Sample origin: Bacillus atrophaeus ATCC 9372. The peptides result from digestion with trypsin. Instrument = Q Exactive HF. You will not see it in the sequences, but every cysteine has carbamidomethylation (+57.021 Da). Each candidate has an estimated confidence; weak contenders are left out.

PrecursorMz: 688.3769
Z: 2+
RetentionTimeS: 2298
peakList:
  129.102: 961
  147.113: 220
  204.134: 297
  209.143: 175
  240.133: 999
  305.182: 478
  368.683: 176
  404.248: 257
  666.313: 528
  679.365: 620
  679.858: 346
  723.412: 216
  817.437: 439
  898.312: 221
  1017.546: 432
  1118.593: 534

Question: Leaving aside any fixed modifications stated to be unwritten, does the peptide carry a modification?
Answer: None.

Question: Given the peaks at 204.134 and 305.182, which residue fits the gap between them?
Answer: Peak-to-peak difference 101.048; matches threonine (T), residue mass 101.048.

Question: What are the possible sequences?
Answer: EKTSLNEAVVTGK
How sure: near certain

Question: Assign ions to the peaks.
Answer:
147.11	y1 +K
204.13	y2 +G
305.18	y3 +T
404.25	y4 +V
817.44	y8
1017.55	y10 +SL
1118.59	y11 +T
129.10	y1-H2O
240.13	b2-H2O
679.37	precursor-H2O++
679.86	precursor-NH3++

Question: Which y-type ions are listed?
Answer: y1, y2, y3, y4, y8, y10 and y11.

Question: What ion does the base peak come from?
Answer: It is b2-H2O at m/z 240.133: the first 2 residues (EK), charge 1+ after loss of water.

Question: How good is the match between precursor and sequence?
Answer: The expected m/z is 688.3750, making the error +2.8 ppm.